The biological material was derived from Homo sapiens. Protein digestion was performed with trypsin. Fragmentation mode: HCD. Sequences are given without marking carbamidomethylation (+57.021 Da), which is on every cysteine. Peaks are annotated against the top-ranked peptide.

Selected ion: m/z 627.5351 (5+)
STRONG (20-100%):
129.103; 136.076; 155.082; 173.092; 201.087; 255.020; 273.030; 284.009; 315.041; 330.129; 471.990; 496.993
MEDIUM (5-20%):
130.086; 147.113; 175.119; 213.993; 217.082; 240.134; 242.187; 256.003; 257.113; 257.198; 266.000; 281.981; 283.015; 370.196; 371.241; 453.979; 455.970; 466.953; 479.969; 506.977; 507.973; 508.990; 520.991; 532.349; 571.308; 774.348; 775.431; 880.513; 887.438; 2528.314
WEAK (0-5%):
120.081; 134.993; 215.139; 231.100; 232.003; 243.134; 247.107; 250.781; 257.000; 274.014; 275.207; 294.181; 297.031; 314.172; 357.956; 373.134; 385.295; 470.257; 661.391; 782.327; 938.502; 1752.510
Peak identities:
- y1, 147.113
- y2, 275.207
- y4, 532.349
- y5, 661.391
- y6, 775.431
- y7, 938.502
- b2, 201.087
- b3, 330.129
- b5, 571.308
- y1-H2O, 129.103
- y1-NH3, 130.086
- y2-H2O, 257.198
- y3-H2O, 385.295
- a2, 173.092
- internal AEL, 314.172
- internal NEE, 373.134
- immonium Y, 136.076
Best hit: AEELKAELLKRYTKEYTEYNEEKKK, highly likely, 90%
Elemental formula: C140H225N35O46
Precursor mass error: +1.5 ppm
Intensity explained: 39%
Backbone bonds with an ion: 9 of 24
Organism: Homo sapiens
Neutral mass: 3132.639 Da
Stretches of unproven order: A1-E2, L4-K5, A6-E18, E22-K23